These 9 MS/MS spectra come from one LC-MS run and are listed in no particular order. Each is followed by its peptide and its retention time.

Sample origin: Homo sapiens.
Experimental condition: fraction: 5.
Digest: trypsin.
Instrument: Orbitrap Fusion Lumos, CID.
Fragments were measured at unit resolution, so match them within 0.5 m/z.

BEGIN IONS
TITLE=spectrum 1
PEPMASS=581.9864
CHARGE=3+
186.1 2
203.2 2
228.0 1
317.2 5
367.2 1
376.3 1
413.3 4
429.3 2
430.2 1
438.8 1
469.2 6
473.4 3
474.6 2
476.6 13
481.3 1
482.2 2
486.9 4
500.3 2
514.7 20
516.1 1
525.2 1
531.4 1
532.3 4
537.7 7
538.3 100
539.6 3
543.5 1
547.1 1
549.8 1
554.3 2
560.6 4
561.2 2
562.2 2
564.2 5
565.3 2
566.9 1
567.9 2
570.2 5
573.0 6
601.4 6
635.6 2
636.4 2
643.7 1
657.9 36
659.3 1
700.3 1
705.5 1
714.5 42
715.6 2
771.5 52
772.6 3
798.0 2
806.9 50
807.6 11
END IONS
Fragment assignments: 203.2 [y2], 317.2 [y3], 486.9 [b6(2+)], 601.4 [b9(2+)], 657.9 [b10(2+)], 714.5 [b11(2+)], 771.5 [b12(2+)], 806.9 [b13(2+)], 413.3 [y4-NH3], 798.0 [b13-H2O(2+)]
Possible peptides:
- [TMT6plex]-HLYTLDGGDIINAL, almost certain
RT: 117.5 min

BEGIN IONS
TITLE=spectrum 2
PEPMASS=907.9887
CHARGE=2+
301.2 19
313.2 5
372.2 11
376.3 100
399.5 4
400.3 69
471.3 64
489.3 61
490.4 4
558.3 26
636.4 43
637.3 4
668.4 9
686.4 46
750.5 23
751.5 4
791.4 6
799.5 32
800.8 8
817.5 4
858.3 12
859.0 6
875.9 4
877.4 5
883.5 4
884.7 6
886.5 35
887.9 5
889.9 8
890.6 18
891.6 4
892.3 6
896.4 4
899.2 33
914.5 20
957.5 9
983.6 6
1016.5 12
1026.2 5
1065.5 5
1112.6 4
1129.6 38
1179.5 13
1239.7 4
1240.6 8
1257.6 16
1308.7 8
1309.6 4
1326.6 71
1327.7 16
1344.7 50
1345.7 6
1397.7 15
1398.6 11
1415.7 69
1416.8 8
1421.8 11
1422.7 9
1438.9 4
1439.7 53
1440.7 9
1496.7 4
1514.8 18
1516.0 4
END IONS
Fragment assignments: 376.3 [y1], 489.3 [y2], 636.4 [y3], 750.5 [y4], 1016.5 [y6], 1129.6 [y7], 1257.6 [y8], 1344.7 [y9], 1415.7 [y10], 1514.8 [y11], 301.2 [b1], 400.3 [b2], 471.3 [b3], 558.3 [b4], 686.4 [b5], 799.5 [b6], 914.5 [b7], 1065.5 [b8], 1179.5 [b9], 1326.6 [b10], 1439.7 [b11], 883.5 [y5-H2O], 1112.6 [y7-NH3], 1239.7 [y8-H2O], 1240.6 [y8-NH3], 1397.7 [y10-H2O], 1496.7 [y11-H2O], 668.4 [b5-H2O], 896.4 [b7-H2O], 1308.7 [b10-H2O], 1421.8 [b11-H2O], 372.2 [a2], 899.2 [p-H2O(2+)], 490.4 [y2 13C], 637.3 [y3 13C], 751.5 [y4 13C], 1327.7 [b10 13C], 1345.7 [y9 13C], 1416.8 [y10 13C], 1440.7 [b11 13C], 1516.0 [y11 13C]
Possible peptides:
- [TMT6plex]-AVASQLDC[Trioxidation]NFLK[TMT6plex], highly likely
RT: 97.2 min

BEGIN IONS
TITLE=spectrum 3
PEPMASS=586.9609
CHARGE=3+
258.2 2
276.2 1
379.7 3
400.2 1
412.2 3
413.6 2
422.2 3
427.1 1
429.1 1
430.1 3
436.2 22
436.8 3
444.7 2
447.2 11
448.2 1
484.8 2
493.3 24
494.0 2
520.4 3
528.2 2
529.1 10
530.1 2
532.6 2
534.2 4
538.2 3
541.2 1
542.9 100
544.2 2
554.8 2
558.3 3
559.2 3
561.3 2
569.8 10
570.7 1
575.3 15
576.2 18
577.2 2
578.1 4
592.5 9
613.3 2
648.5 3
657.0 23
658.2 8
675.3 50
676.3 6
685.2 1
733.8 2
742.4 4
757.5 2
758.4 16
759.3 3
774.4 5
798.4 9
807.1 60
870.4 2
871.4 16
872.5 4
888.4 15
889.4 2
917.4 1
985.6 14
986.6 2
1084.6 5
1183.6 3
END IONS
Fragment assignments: 447.2 [y4], 576.2 [y5], 675.3 [y6], 774.4 [y7], 888.4 [y8], 758.4 [b5], 871.4 [b6], 985.6 [b7], 493.3 [b7(2+)], 1084.6 [b8], 542.9 [b8(2+)], 1183.6 [b9], 592.5 [b9(2+)], 657.0 [b10(2+)], 742.4 [b12(2+)], 807.1 [b13(2+)], 430.1 [y4-NH3], 558.3 [y5-H2O], 559.2 [y5-NH3], 436.2 [b6(2+) or y8-H2O(2+)], 448.2 [y4 13C], 577.2 [y5 13C], 676.3 [y6 13C], 759.3 [b5 13C], 872.5 [b6 13C], 889.4 [y8 13C], 986.6 [b7 13C]
Possible peptides:
- [TMT6plex]-LGEDNINVVEGNEQ, almost certain
RT: 73.9 min

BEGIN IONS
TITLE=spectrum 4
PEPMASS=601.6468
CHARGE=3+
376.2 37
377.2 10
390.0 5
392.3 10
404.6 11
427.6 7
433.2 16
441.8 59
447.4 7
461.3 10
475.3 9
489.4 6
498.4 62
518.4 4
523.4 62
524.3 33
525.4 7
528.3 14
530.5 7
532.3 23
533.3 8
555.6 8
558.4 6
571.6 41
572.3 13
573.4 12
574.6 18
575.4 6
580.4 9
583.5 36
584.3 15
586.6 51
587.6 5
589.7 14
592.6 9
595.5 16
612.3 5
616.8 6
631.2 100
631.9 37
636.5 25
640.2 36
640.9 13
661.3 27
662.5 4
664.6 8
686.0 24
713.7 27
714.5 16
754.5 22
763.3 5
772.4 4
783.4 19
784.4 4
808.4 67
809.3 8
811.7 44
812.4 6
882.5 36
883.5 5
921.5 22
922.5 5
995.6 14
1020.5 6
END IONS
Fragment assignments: 433.2 [y3], 532.3 [y4], 661.3 [y5], 808.4 [y6], 404.6 [y6(2+)], 921.5 [y7], 461.3 [y7(2+)], 1020.5 [y8], 616.8 [y10(2+)], 783.4 [b5], 882.5 [b6], 441.8 [b6(2+)], 995.6 [b7], 498.4 [b7(2+)], 572.3 [b8(2+)], 636.5 [b9(2+)], 686.0 [b10(2+)], 754.5 [b11(2+)], 811.7 [b12(2+)], 489.4 [b7-H2O(2+)], 533.3 [y4 13C], 662.5 [y5 13C], 784.4 [b5 13C], 809.3 [y6 13C], 883.5 [b6 13C], 922.5 [y7 13C]
Possible peptides:
- [TMT6plex]-NINPDVLFEVHNY, almost certain
RT: 115.2 min

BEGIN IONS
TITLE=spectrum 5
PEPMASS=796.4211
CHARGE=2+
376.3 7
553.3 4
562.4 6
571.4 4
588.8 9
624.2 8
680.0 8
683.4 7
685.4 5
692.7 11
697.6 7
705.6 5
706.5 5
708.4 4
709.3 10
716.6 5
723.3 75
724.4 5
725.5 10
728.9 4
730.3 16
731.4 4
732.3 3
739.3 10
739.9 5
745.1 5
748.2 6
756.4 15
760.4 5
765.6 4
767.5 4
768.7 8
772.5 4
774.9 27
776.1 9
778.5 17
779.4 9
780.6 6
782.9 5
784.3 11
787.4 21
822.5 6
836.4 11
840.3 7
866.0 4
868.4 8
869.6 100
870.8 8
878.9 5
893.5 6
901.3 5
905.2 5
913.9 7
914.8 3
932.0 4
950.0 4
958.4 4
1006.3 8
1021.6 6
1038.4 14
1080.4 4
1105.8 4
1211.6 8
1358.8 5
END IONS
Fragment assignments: 723.3 [y6], 836.4 [y7], 1021.6 [y9], 571.4 [b3], 685.4 [b4], 756.4 [b5], 869.6 [b6], 1211.6 [b9], 1358.8 [b10], 553.3 [b3-H2O], 739.3 [b5-NH3], 787.4 [p-H2O(2+)], 724.4 [y6 13C], 870.8 [b6 13C]
Possible peptides:
- [TMT6plex]-DLLNALPNMFTN, almost certain
RT: 147.6 min

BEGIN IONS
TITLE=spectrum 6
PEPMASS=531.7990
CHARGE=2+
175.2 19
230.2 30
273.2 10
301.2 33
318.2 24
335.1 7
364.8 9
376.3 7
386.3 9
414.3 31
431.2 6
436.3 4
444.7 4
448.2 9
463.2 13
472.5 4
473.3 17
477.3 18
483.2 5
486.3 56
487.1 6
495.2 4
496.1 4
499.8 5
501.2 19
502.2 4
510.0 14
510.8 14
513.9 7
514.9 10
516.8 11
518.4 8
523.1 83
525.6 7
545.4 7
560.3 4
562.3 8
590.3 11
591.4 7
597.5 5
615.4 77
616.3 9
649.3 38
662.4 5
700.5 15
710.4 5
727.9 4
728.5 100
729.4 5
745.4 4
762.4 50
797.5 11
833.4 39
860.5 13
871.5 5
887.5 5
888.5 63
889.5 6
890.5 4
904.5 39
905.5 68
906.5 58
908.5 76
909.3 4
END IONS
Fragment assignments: 175.2 [y1], 335.1 [y2], 448.2 [y3], 562.3 [y4], 649.3 [y5], 762.4 [y6], 301.2 [b1], 414.3 [b2], 501.2 [b3], 615.4 [b4], 728.5 [b5], 888.5 [b6], 318.2 [y2-NH3], 431.2 [y3-NH3], 745.4 [y6-NH3], 483.2 [b3-H2O], 597.5 [b4-H2O], 710.4 [b5-H2O], 871.5 [b6-NH3], 273.2 [a1], 386.3 [a2], 473.3 [a3], 700.5 [a5], 860.5 [a6], 523.1 [p-H2O(2+)], 502.2 [b3 13C], 616.3 [b4 13C], 729.4 [b5 13C], 889.5 [b6 13C]
Possible peptides:
- [TMT6plex]-ALSNLC[Carbamidomethyl]R, almost certain
RT: 37.9 min

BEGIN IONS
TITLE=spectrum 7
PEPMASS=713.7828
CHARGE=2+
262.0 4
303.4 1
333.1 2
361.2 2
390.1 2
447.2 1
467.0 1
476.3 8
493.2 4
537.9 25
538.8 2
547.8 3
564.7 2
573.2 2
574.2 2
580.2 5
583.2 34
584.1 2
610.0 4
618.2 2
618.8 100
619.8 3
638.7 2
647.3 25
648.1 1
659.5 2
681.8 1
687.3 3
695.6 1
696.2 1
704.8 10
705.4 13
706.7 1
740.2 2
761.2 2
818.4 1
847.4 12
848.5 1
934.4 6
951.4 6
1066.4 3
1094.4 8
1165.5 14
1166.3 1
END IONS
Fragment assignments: 262.0 [y3], 333.1 [y4], 493.2 [y5], 580.2 [y6], 740.2 [y7], 951.4 [y9], 361.2 [b1], 476.3 [b2], 687.3 [b4], 847.4 [b5], 934.4 [b6], 1094.4 [b7], 1165.5 [b8], 704.8 [p-H2O(2+)], 848.5 [b5 13C], 1166.3 [b8 13C]
Possible peptides:
- [TMT6plex]-MDPNC[Carbamidomethyl]SC[Carbamidomethyl]AAGD, almost certain
RT: 30.4 min

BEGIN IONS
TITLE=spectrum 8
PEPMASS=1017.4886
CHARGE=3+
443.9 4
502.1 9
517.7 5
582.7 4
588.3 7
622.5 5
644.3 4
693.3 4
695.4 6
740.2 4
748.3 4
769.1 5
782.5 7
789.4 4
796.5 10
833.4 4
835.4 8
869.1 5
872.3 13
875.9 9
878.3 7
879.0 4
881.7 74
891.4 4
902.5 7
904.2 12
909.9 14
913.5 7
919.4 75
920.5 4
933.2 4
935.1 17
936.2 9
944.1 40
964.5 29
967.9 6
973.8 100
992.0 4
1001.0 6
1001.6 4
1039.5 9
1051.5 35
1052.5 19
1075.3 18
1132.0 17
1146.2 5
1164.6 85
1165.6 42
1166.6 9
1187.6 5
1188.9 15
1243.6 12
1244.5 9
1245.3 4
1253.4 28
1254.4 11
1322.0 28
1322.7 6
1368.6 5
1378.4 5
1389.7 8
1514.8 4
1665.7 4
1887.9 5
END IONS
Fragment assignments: 789.4 [y6], 902.5 [y7], 1039.5 [y8], 1243.6 [y10], 693.3 [y12(2+)], 1514.8 [y13], 944.1 [y17(2+)], 588.3 [b4], 748.3 [b5], 835.4 [b6], 1051.5 [b8], 1164.6 [b9], 1389.7 [b12], 769.1 [b13(2+)], 1665.7 [b14], 833.4 [b14(2+)], 869.1 [b15(2+)], 933.2 [b17(2+)], 1075.3 [b19(2+)], 1132.0 [b20(2+)], 1188.9 [b21(2+)], 1253.4 [b22(2+)], 1322.0 [b23(2+)], 881.7 [b23(3+)], 1378.4 [b24(2+)], 919.4 [b24(3+)], 973.8 [b25(3+)], 1368.6 [y12-NH3], 935.1 [y17-H2O(2+)], 904.2 [b16(2+) or b7-H2O], 1052.5 [b8 13C], 1165.6 [b9 13C], 1244.5 [y10 13C]
Possible peptides:
- [TMT6plex]-SGTIC[Carbamidomethyl]SSELPGAFEAAGFHLNEHLYN, almost certain
RT: 114.8 min

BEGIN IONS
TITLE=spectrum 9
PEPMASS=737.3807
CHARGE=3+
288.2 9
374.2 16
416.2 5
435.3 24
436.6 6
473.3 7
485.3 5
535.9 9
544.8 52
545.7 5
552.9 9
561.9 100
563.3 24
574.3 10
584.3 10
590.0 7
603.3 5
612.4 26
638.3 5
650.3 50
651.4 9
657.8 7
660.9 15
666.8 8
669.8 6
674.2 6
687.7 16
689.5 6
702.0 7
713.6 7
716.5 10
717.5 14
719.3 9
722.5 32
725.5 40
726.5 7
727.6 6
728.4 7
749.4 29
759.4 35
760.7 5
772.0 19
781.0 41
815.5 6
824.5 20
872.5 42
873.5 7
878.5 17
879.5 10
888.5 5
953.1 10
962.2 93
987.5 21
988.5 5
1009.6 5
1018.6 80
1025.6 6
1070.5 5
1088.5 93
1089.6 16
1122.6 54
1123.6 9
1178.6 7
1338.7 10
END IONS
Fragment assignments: 288.2 [y2], 435.3 [y3], 563.3 [y4], 650.3 [y5], 749.4 [y6], 878.5 [y7], 1025.6 [y8], 1122.6 [y9], 561.9 [y9(2+)], 612.4 [y10(2+)], 1338.7 [y11], 669.8 [y11(2+)], 416.2 [b2], 473.3 [b3], 759.4 [b6], 872.5 [b7], 987.5 [b8], 1088.5 [b9], 544.8 [b9(2+)], 666.8 [b11(2+)], 781.0 [b13(2+)], 824.5 [b14(2+)], 888.5 [b15(2+)], 962.2 [b16(2+)], 1018.6 [b17(2+)], 552.9 [y9-H2O(2+)], 603.3 [y10-H2O(2+)], 660.9 [y11-H2O(2+)], 717.5 [y12-H2O(2+)], 1070.5 [b9-H2O], 535.9 [b9-H2O(2+)], 584.3 [b10-H2O(2+)], 657.8 [b11-H2O(2+)], 722.5 [b12-H2O(2+)], 772.0 [b13-H2O(2+)], 815.5 [b14-H2O(2+)], 953.1 [b16-H2O(2+)], 1009.6 [b17-H2O(2+)], 651.4 [y5 13C], 873.5 [b7 13C], 879.5 [y7 13C], 988.5 [b8 13C], 1089.6 [b9 13C], 1123.6 [y9 13C]
Possible peptides:
- [TMT6plex]-SVGNGDIDTPFEVSQFLR, almost certain
RT: 124.1 min